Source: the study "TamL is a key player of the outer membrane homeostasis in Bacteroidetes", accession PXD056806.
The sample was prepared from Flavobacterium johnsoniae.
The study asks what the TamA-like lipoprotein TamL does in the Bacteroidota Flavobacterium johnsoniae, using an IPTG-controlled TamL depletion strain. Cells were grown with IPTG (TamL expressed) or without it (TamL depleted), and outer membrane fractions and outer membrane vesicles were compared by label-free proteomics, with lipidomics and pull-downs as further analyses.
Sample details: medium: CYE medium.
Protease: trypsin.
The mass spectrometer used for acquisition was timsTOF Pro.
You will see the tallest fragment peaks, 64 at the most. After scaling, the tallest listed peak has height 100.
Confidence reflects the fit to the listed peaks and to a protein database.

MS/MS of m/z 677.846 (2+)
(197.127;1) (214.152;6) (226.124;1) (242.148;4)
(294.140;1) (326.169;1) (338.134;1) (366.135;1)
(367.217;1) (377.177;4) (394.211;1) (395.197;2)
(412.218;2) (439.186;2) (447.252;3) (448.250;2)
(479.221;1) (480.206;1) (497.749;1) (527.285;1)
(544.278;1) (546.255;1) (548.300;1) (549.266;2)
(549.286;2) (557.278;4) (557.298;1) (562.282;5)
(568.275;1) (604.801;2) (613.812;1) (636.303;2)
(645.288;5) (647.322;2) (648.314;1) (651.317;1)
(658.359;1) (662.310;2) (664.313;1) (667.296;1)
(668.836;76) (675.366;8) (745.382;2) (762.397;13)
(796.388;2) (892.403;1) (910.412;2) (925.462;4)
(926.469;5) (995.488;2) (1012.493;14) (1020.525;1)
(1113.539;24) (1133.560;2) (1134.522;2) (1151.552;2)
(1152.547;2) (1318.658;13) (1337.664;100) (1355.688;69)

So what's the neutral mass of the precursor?
Applying (m/z − 1.00728) × 2 yields 1353.677 Da.

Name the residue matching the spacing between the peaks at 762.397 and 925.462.
Taking the difference yields 163.065, in agreement with tyrosine (Y), residue mass 163.063.

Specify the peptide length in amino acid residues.
12 residues.

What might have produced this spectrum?
QITSYSIDKDGK [0.99]

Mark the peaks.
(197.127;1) [unassigned] (214.152;6) [a2] (226.124;1) [unassigned] (242.148;4) [b2]
(294.140;1) [unassigned] (326.169;1) [b3-NH3] (338.134;1) [internal-SYS] (366.135;1) [unassigned]
(367.217;1) [unassigned] (377.177;4) [unassigned] (394.211;1) [unassigned] (395.197;2) [unassigned]
(412.218;2) [b4-H2O] (439.186;2) [unassigned] (447.252;3) [y4] (448.250;2) [unassigned]
(479.221;1) [unassigned] (480.206;1) [unassigned] (497.749;1) [y9-H2O^2] (527.285;1) [unassigned]
(544.278;1) [y5-H2O] (546.255;1) [unassigned] (548.300;1) [unassigned] (549.266;2) [unassigned]
(549.286;2) [unassigned] (557.278;4) [y10^2] (557.298;1) [unassigned] (562.282;5) [y5]
(568.275;1) [unassigned] (604.801;2) [b11^2] (613.812;1) [y11^2] (636.303;2) [unassigned]
(645.288;5) [unassigned] (647.322;2) [unassigned] (648.314;1) [unassigned] (651.317;1) [unassigned]
(658.359;1) [unassigned] (662.310;2) [b6-H2O] (664.313;1) [unassigned] (667.296;1) [unassigned]
(668.836;76) [parent-H2O^2] (675.366;8) [y6] (745.382;2) [y7-NH3] (762.397;13) [y7]
(796.388;2) [unassigned] (892.403;1) [unassigned] (910.412;2) [unassigned] (925.462;4) [y8]
(926.469;5) [unassigned] (995.488;2) [unassigned] (1012.493;14) [y9] (1020.525;1) [unassigned]
(1113.539;24) [y10] (1133.560;2) [b10-H2O] (1134.522;2) [b10-NH3] (1151.552;2) [b10]
(1152.547;2) [b10 M+1] (1318.658;13) [unassigned] (1337.664;100) [unassigned] (1355.688;69) [unassigned]